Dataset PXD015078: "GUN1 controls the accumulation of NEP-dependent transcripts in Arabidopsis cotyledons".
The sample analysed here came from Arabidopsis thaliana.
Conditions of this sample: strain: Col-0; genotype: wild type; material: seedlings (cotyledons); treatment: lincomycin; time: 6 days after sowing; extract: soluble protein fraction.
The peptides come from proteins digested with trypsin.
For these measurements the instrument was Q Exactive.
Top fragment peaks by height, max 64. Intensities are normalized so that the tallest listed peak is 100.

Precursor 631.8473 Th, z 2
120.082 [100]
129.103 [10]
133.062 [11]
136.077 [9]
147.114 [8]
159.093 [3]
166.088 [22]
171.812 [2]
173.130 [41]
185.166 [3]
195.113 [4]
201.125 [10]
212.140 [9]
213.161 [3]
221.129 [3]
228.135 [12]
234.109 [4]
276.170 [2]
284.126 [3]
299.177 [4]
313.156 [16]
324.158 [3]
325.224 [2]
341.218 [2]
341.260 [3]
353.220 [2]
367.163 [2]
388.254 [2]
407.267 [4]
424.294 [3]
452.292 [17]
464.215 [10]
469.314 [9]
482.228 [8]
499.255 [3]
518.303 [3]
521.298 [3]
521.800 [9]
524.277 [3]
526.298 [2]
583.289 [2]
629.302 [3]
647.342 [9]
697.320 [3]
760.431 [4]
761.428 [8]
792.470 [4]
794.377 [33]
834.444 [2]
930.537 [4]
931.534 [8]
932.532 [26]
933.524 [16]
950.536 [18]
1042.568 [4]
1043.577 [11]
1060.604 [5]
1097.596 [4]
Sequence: KLVQPPEGTFF
Match confidence: high
Modifications: none; Chemical formula: C61H91N13O16; Backbone bonds with an ion: 6 of 10; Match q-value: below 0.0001; Neutral mass: 1261.680 Da; Order not shown by the fragments: K1-V3, P6-E7, G8-T9
Marked peaks: [(120.082, "immonium F"), (166.088, "y1"), (185.166, "int LV-28"), (195.113, "int PP"), (213.161, "int LV"), (228.135, "int VQ"), (284.126, "int PEG"), (313.156, "y2"), (324.158, "int PPE"), (341.218, "int LVQ"), (341.260, "b3"), (452.292, "b4-17"), (469.314, "b4"), (482.228, "int PPEGT"), (697.320, "y6"), (792.470, "b7"), (794.377, "y7"), (932.532, "b9-18"), (933.524, "b9-17"), (950.536, "b9"), (1097.596, "b10")]